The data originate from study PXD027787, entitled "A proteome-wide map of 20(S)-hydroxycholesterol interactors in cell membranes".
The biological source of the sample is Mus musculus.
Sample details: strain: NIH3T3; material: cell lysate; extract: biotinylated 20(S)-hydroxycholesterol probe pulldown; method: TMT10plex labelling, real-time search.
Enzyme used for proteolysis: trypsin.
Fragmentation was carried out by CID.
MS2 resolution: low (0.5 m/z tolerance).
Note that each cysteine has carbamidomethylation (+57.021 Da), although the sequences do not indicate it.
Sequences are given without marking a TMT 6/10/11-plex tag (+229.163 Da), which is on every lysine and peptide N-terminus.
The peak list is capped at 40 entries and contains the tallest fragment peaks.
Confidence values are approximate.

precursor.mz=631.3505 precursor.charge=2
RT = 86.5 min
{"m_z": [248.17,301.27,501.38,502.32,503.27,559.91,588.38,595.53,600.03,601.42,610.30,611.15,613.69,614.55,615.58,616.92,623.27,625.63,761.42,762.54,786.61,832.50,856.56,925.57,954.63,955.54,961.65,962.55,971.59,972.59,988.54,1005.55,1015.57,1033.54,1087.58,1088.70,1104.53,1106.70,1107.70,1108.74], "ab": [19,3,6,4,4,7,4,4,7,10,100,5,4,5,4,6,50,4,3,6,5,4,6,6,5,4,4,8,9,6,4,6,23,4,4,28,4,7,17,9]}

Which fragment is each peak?
761.42 [y7]; 961.65 [y9]; 301.27 [b1]; 501.38 [b3]; 614.55 [b4]; 786.61 [b6]; 1087.58 [b9]; 954.63 [b8-H2O]; 623.27 [parent-NH3 2+]; 955.54 [b8-H2O isotope]

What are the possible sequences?
1) AAEITASVDR 99%

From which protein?
Tetraspanin-11 (Tspan11, Q9D1D1), residues 139 to 148.

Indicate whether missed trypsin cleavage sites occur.
Zero missed sites.

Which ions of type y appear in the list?
y7 and y9.

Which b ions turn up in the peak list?
b1, b3, b4, b6 and b9.